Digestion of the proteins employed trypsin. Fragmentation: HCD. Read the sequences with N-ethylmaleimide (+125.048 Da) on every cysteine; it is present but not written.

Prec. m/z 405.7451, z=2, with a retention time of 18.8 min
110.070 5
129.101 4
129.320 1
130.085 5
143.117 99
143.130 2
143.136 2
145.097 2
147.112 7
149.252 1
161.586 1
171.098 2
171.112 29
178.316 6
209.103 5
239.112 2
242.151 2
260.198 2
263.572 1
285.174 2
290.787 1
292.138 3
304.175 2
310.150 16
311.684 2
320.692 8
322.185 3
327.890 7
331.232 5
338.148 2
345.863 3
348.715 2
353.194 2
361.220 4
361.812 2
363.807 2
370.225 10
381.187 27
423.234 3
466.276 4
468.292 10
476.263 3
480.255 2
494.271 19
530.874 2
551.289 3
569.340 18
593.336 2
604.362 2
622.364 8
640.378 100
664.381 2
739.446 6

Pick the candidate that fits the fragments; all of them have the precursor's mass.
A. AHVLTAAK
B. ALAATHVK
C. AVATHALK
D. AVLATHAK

Answer: C

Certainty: confident
Assigned peaks: 110.070 imm H, 129.101 y1-H2O, 130.085 y1-NH3, 143.117 a2, 147.112 y1, 171.112 b2, 209.103 HA internal, 239.112 TH internal, 242.151 b3, 260.198 y2, 285.174 y5 2+, 292.138 ATH-H2O internal, 310.150 ATH internal, 311.684 y6-H2O 2+, 320.692 y6 2+, 322.185 HAL internal, 331.232 y3, 361.220 y7-H2O 2+, 370.225 y7 2+, 381.187 ATHA internal, 423.234 THAL internal, 468.292 y4, 480.255 b5, 551.289 b6, 569.340 y5, 622.364 y6-H2O, 640.378 y6, 664.381 b7, 739.446 y7